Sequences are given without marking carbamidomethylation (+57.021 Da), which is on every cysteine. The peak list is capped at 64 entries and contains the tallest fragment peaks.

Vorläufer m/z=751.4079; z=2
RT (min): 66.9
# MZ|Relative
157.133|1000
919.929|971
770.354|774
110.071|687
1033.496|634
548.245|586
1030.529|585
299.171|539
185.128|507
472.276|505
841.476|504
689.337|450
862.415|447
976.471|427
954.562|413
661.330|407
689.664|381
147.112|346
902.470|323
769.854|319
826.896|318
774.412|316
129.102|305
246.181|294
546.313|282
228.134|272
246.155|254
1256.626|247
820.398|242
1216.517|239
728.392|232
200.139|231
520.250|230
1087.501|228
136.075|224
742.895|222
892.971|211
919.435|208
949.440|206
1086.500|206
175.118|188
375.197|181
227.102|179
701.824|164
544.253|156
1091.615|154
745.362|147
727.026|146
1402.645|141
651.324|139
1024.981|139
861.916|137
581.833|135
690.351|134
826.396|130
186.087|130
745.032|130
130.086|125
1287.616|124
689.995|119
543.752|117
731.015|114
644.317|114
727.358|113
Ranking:
1. [Gln->pyro-Glu]-QVEAHLLQQPEVK (strong)
Modified residues: cyclisation to pyroglutamate on the N-terminus | Elemental formula: C67H108N18O21 | Calculated monoisotopic mass: 1500.7936 Da | Bond coverage: 9 of 12 | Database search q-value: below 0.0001 | Precursor neutral mass: 1500.801 Da | Stretches of unproven order: Q1-E3, P10-E11
Annotated peaks:
110.07 → H immonium
129.10 → y1-H2O
130.09 → y1-NH3
147.11 → y1
246.18 → y2
472.28 → y4
520.25 → a5
546.31 → y9²⁺
548.25 → b5
581.83 → y10²⁺
661.33 → b6
728.39 → y6
742.90 → prec-NH3²⁺
774.41 → b7
841.48 → y7
902.47 → b8
954.56 → y8
1030.53 → b9
1091.62 → y9
1256.63 → b11
Likely interfering peptide: ALNLDAIHDTVHEMAKDEAR (3+), giving y1 175.12, b2 185.13, y2 246.16, b3 299.17, y3 375.20, y7 820.40, y8 949.44, y9 1086.50

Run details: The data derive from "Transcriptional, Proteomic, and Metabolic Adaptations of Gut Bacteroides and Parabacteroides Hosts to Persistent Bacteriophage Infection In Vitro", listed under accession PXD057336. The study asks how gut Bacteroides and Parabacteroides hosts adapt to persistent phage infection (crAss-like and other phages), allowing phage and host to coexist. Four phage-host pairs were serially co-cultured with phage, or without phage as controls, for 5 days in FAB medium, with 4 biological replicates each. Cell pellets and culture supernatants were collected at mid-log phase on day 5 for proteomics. The digest was prepared with trypsin. These are HCD spectra acquired on Orbitrap Exploris 480.